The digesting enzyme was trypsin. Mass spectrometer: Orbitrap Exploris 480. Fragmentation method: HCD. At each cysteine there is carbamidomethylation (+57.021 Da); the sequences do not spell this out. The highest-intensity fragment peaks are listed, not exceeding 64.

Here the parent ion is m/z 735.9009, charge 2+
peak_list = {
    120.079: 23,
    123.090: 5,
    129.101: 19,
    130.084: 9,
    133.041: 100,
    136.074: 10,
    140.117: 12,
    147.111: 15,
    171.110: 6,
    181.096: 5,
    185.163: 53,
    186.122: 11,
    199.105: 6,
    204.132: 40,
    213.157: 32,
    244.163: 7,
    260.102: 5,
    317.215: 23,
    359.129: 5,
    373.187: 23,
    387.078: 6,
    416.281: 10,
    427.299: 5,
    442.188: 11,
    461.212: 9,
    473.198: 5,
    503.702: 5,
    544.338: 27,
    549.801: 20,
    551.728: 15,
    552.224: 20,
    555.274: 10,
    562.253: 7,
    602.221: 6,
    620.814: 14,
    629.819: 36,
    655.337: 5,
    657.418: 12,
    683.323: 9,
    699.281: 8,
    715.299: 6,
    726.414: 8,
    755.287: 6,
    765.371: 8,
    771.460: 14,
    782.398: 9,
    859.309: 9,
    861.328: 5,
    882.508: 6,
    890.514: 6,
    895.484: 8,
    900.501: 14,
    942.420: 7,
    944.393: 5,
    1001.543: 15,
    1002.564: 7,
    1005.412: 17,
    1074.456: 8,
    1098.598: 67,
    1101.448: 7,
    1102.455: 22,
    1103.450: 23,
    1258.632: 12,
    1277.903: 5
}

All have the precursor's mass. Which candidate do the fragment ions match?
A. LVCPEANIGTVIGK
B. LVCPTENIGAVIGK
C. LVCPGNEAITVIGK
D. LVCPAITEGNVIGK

B, that is, LVCPTENIGAVIGK. Count of matched b and y ions: 11 for A, 15 for B, 11 for C and 11 for D.

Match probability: 99%
Peak labels: 147.111: y1 | 204.132: y2 | 317.215: y3 | 416.281: y4 | 544.338: y6 | 657.418: y7 | 771.460: y8 | 900.501: y9 | 1001.543: y10 | 1098.598: y11 | 549.801: y11^2+ | 1258.632: y12 | 629.819: y12^2+ | 213.157: b2 | 373.187: b3 | 129.101: y1-18 | 130.084: y1-17 | 186.122: y2-18 | 620.814: y12-18^2+ | 185.163: a2 | 171.110: IG internal | 181.096: PT-18 internal | 199.105: PT internal | 260.102: VC internal | 442.188: PTEN internal | 555.274: PTENI internal | 133.041: imm C(cam)